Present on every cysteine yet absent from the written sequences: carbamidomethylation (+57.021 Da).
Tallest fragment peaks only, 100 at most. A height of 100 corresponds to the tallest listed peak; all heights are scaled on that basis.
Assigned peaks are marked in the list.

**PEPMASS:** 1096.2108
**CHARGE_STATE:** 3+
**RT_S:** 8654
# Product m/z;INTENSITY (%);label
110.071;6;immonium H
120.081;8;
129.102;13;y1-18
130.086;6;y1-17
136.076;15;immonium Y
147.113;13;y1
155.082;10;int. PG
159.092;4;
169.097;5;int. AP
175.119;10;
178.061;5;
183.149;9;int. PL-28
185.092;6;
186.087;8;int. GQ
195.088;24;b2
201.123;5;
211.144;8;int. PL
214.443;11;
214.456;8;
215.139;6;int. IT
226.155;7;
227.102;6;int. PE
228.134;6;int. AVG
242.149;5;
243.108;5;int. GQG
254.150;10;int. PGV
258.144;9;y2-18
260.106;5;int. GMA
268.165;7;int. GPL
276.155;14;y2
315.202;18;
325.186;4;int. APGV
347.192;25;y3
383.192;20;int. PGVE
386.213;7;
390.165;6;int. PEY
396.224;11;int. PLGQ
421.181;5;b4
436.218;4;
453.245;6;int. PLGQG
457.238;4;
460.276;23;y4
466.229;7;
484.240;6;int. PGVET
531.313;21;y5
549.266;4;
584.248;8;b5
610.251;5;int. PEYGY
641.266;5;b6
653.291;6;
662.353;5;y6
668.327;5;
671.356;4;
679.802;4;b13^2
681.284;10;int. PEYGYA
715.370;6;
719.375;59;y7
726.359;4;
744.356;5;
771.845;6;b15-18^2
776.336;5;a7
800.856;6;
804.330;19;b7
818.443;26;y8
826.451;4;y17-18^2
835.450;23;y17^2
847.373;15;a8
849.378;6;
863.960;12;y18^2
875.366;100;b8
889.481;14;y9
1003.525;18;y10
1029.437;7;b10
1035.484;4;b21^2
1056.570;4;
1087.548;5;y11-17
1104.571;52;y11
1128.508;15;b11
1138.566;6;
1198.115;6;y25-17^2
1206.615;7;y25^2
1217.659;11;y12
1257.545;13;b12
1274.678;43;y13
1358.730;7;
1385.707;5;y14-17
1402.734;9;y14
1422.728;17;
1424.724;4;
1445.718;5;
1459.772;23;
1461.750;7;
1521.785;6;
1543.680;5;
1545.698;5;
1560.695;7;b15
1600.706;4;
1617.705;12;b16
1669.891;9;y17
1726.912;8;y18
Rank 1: GHPEYGYAPGVETTTGPLGQGITNAVGMAIAEK, 0.99
Elemental formula: C144H224N38O48S; Monoisotopic mass: 3285.5976 Da; Explained intensity: 78%; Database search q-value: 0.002; Measured neutral mass: 3285.611 Da; Peptide ends: one end was not made by the enzyme; Order not shown by the fragments: G1-H2, P3-E4, P9-G10, P17-G19

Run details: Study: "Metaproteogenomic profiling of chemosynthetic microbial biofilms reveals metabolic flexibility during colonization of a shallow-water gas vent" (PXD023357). Metaproteogenomic study of filamentous chemosynthetic microbial biofilms at a shallow-water CO2/H2S gas vent, comparing a young biofilm (grown 4 days on glass slides) with an established filament community on rocks. One sample of each stage was analysed by label-free metaproteomics, with metagenomes used for protein identification. Sample conditions: organism: microbial mat metagenome (Epsilon- and Gammaproteobacteria); material: filamentous microbial biofilm; setting: shallow-water marine gas vent, about 3 m depth; extract: total protein, Laemmli buffer and urea, in-gel trypsin digest; method: label-free nanoLC-MS/MS, C18, Q Exactive HF, data-dependent acquisition. The sample was digested using trypsin.